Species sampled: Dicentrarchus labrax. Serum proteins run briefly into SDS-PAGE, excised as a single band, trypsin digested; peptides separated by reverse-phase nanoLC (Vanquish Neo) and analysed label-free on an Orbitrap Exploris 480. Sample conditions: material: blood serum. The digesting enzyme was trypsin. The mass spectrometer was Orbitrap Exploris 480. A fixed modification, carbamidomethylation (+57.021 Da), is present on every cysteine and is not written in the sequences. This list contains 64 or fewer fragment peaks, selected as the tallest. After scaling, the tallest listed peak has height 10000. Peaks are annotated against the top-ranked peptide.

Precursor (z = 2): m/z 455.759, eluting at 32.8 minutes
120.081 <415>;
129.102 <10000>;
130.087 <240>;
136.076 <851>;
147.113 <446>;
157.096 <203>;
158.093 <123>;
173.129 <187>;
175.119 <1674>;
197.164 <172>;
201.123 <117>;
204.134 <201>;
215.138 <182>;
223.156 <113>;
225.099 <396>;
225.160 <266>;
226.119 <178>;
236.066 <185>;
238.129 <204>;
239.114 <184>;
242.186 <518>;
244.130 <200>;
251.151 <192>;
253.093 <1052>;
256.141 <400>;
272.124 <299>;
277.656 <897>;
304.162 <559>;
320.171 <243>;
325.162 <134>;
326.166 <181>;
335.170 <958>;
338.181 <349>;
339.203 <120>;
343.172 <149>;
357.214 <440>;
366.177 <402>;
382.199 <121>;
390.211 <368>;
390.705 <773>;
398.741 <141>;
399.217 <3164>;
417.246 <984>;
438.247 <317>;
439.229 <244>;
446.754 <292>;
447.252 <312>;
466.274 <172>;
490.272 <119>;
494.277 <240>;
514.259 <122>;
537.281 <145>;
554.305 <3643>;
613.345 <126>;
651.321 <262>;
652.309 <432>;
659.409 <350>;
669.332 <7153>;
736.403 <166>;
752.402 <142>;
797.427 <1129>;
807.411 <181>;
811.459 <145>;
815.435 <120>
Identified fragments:
175.119,y1 +R
304.162,y2 +E
554.305,y4 +IH
277.656,y4^2
669.332,y5 +D
335.170,y5^2
797.427,y6 +K
399.217,y6^2
242.186,b2 +LK
357.214,b3 +D
736.403,b6 +IHE
158.093,y1-NH3
537.281,y4-NH3
651.321,y5-H2O
652.309,y5-NH3
326.166,y5-H2O^2
390.211,y6-H2O^2
390.705,y6-NH3^2
225.160,b2-NH3
339.203,b3-H2O
446.754,parent-H2O^2
223.156,internal IH-CO
244.130,internal KD
251.151,internal IH
366.177,internal DIH
447.252,parent-H2O^2 M+1
Peptide: LKDIHER (0.60)
Neutral mass: 909.503 Da